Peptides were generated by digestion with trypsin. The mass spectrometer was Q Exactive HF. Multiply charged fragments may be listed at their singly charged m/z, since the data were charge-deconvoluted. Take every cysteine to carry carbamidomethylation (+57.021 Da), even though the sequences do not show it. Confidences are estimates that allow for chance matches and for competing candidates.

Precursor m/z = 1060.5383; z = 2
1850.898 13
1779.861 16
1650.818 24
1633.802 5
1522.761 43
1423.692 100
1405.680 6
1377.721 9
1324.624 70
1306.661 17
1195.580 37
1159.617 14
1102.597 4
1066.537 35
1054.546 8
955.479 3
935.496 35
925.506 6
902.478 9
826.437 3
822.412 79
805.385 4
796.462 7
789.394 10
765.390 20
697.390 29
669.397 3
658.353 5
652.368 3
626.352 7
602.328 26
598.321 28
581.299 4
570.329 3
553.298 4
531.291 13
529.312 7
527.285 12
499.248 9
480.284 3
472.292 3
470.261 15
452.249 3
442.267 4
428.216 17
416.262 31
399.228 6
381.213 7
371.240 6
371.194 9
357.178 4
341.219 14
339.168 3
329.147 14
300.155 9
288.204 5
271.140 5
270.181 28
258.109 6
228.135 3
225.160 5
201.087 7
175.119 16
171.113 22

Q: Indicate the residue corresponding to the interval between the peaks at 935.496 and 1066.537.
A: A residue mass of 131.040, that of methionine (M), matches the observed gap of 131.041.

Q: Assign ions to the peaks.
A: 175.12 = y1 +R | 288.20 = y2 +I | 416.26 = y3 +Q | 531.29 = y4 +D | 602.33 = y5 +A | 765.39 = y6 +Y | 822.41 = y7 +G | 935.50 = y8 +L | 1066.54 = y9 +M | 1195.58 = y10 +E | 1324.62 = y11 +E | 1423.69 = y12 +V | 1522.76 = y13 +V | 1650.82 = y14 +Q | 1779.86 = y15 +E | 1850.90 = y16 +A | 171.11 = b2 +AV | 270.18 = b3 +V | 341.22 = b4 +A | 470.26 = b5 +E | 598.32 = b6 +Q | 697.39 = b7 +V | 796.46 = b8 +V | 925.51 = b9 +E | 1054.55 = b10 +E | 805.39 = y7-NH3 | 1405.68 = y12-H2O | 1633.80 = y14-NH3 | 452.25 = b5-H2O | 581.30 = b6-NH3 | 442.27 = a5 | 570.33 = a6 | 669.40 = a7 | 201.09 = internal AE | 228.14 = internal QV | 258.11 = internal EQ | 300.16 = internal VAE | 329.15 = internal AEQ | 339.17 = internal EQV-H2O | 357.18 = internal EQV | 399.23 = internal VVAE | 428.22 = internal VAEQ

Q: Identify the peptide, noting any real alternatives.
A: AVVAEQVVEEMLGYADQIR
Posterior probability: 0.99

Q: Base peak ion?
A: The ion at m/z 1423.692 is y12, corresponding to the last 12 residues (VEEMLGYADQIR), charge 1+.

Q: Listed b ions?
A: b2, b3, b4, b5, b6, b7, b8, b9 and b10.